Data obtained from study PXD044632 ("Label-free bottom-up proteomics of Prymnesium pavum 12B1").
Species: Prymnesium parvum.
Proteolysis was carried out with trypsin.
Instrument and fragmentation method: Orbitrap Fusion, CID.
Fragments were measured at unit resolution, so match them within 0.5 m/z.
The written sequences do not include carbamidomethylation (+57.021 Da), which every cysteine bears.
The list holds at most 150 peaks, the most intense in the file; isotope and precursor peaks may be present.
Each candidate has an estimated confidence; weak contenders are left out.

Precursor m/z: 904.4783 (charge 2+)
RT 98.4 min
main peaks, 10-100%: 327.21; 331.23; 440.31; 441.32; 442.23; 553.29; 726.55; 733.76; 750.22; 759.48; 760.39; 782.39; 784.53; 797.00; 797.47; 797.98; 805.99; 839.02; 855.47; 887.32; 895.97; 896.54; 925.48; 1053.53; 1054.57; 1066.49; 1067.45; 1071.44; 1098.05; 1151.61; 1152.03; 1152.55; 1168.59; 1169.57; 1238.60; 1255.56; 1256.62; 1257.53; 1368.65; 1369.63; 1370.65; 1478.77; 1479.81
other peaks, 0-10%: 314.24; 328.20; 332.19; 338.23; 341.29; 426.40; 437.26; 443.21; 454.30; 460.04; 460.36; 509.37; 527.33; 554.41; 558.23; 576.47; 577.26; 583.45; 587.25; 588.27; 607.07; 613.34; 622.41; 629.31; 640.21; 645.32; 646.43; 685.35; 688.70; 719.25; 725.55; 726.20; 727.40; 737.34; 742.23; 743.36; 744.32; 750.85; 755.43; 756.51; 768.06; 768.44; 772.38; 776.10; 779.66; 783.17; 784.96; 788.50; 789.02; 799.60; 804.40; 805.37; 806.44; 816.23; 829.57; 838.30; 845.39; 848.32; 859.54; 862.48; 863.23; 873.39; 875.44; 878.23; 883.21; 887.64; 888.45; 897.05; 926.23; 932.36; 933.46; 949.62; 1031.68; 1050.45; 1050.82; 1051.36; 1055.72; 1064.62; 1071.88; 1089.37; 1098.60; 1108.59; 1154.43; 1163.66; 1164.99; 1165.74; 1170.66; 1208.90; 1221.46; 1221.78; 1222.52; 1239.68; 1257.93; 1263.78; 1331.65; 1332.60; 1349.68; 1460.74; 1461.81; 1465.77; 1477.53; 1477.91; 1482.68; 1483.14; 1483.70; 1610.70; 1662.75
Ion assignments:
- 331.23: y3
- 460.36: y4
- 588.27: y5
- 645.32: y6
- 759.48: y7
- 1053.53: y9
- 1168.59: y10
- 1255.56: y11
- 1368.65: y12
- 805.37: y14++
- 327.21: b3
- 440.31: b4
- 553.29: b5
- 755.43: b7
- 1163.66: b10
- 1477.91: b13
- 314.24: y3-NH3
- 442.23: y4-H2O
- 1238.60: y11-NH3
- 622.41: b6-H2O
- 737.34: b7-H2O
- 1331.65: b12-NH3
- 1460.74: b13-NH3
- 554.41: b5 isotope
- 1239.68: y11-NH3 isotope
- 1332.60: b12-NH3 isotope
- 1461.81: b13-NH3 isotope
Top candidate: VVQLLSDFFNGKEPSK
Reliability: almost certain, 99%
Next best: n/a
Molecular formula: C83H130N20O25; Calculated mass: 1806.9516 Da; Bonds covered: 11 of 15; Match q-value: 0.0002; Observed mass: 1806.942 Da